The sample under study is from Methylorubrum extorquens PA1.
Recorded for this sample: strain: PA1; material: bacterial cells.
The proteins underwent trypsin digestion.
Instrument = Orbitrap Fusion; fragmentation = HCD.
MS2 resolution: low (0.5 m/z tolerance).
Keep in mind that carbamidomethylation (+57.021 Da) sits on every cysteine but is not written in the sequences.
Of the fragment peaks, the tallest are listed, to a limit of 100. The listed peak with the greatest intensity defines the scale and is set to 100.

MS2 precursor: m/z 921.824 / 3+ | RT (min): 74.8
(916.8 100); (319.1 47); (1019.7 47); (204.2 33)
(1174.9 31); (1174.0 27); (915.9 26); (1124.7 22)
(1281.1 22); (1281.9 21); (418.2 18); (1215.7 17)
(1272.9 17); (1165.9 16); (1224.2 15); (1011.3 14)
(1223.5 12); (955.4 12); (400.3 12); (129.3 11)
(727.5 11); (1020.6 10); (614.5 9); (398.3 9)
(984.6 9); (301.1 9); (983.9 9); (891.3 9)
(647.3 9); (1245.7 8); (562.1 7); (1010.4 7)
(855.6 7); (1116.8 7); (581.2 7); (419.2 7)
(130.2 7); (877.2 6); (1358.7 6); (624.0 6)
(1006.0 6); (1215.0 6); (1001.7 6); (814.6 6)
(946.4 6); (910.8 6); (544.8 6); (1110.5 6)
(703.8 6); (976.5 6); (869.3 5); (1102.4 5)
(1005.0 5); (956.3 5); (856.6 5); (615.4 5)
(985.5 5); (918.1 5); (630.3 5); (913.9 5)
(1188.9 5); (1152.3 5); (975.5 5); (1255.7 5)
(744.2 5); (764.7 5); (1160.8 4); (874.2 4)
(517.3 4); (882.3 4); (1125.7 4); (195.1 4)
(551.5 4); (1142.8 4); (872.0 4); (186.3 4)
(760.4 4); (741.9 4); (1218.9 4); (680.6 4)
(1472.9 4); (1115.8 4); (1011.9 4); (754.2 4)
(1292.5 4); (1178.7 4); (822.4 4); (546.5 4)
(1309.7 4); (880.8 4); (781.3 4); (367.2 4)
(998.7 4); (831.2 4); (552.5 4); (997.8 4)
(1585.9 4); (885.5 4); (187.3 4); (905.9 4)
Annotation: 204.2 (y2 +GK); 319.1 (y3 +D); 418.2 (y4 +V); 517.3 (y5 +V); 630.3 (y6 +L); 727.5 (y7 +P); 855.6 (y9 +GA); 984.6 (y10 +E); 1178.7 (y12 +GH); 647.3 (y13^2 +N); 398.3 (b3 +QLR); 1245.7 (b11); 1358.7 (b12 +L); 1585.9 (b14 +LN); 955.4 (b17^2 +GHE); 983.9 (b18^2 +G); 1174.0 (b22^2); 1223.5 (b23^2 +V); 1281.1 (b24^2 +D); 301.1 (y3-H2O); 400.3 (y4-H2O); 1174.9 (y23-H2O^2); 614.5 (b11-H2O^2); 915.9 (p-H2O^3); 419.2 (y4 isotope); 985.5 (y10 isotope)
Peptide call: QLRPAWTFSTGLLNGHEGAPLVVDGK
ID confidence: 99%
Could also be: none
Elemental formula: C125H195N35O36; Calculated monoisotopic mass: 2762.4504 Da; Bonds covered: 14 of 25; Stretches of unproven order: Q1-R3, P4-G11, G15-H16, G25-K26